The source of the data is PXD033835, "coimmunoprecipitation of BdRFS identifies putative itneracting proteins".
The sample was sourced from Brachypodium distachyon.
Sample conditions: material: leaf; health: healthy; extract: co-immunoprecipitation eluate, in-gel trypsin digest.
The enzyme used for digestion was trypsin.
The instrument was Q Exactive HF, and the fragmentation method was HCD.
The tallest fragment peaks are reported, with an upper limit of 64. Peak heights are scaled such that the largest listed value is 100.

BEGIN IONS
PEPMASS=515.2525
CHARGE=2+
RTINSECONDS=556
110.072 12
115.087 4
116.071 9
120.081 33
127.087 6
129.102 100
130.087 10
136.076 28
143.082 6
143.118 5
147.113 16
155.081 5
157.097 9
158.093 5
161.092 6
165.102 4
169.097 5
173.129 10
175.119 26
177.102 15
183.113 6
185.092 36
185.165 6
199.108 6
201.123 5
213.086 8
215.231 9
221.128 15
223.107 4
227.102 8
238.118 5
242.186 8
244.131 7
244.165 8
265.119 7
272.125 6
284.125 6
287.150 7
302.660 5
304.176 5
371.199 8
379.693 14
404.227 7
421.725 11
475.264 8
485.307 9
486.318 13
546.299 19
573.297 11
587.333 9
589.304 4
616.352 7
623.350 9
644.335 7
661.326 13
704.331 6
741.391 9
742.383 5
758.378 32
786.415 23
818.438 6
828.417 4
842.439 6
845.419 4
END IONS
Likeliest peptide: (ac)-AASPSSQSPR, 90%
Modified residues: acetylation on the N-terminus | Molecular formula: C41H68N14O17 | Monoisotopic mass: 1028.4887 Da | Error: +1.7 ppm | Explained intensity: 20% | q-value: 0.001 | Species: Brachypodium distachyon | Measured neutral mass: 1028.490 Da
Fragment annotation: 157.097 [a2] | 158.093 [y1-NH3] | 175.119 [y1] | 185.092 [b2] | 244.131 [a3] | 272.125 [b3] | 379.693 [y7(2+)] | 661.326 [y6] | 758.378 [y7]